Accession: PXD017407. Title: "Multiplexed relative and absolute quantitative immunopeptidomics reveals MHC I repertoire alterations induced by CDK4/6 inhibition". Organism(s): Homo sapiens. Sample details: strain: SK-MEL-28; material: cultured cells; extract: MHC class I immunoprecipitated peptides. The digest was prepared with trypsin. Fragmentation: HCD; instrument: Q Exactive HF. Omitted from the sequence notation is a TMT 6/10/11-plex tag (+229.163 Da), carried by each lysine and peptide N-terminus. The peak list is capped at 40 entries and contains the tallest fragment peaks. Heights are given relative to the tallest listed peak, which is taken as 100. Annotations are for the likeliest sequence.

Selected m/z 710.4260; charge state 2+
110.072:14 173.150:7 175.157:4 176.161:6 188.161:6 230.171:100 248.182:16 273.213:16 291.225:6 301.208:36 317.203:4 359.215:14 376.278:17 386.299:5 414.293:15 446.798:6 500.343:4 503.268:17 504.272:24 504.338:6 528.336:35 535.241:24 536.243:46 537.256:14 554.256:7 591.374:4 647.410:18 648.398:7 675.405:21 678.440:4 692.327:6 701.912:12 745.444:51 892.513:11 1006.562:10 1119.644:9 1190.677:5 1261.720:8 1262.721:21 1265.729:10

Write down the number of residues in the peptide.
A total of 9 residues.

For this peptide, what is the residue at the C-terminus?
Lysine, K.

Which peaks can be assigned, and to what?
y1 +K	376.278
y2 +Q	504.338
y3 +S	591.374
y4 +G	648.398
y5 +P	745.444
y6 +F	892.513
y7 +N	1006.562
y8 +L	1119.644
b1 +A	301.208
b2 +L	414.293
b3 +N	528.336
b4 +F	675.405
a1	273.213
a2	386.299
a3	500.343
a4	647.410
parent-NH3²⁺	701.912
intact tag	230.171

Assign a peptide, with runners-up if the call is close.
* ALNFPGSQK - 99%

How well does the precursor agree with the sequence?
The theoretical value, m/z 710.4216, yields a relative error of +6.1 ppm.

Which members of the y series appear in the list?
y1, y2, y3, y4, y5, y6, y7 and y8.

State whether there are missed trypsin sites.
Missed cleavages: none.